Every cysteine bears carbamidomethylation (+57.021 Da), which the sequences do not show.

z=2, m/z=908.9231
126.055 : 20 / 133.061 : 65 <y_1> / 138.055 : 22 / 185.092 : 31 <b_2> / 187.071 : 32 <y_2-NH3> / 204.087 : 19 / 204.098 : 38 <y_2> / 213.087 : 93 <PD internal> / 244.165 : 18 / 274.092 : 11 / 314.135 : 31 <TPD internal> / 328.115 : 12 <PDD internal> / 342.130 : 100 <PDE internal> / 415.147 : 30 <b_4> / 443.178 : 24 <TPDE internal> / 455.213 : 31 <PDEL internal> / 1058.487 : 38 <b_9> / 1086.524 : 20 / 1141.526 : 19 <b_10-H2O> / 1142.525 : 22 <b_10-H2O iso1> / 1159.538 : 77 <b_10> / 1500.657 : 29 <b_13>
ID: SPDDPNRYITPDELAN
Confidence: strong, 90%
Other possibilities: none found
Molecular formula: C77H117N21O30
Precursor error: +2.3 ppm
Intensity explained: 86%
Bonds covered: 7 of 15
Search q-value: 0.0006
Neutral mass: 1815.832 Da
Specificity: one end was not made by the enzyme
Order taken from the database: S1-P2, P5-I9, P11-E13

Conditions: The analysed material came from Equus caballus. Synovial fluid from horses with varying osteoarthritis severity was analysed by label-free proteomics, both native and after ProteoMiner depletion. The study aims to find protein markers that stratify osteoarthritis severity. Peptides were generated by digestion with trypsin. The instrument used was Q Exactive.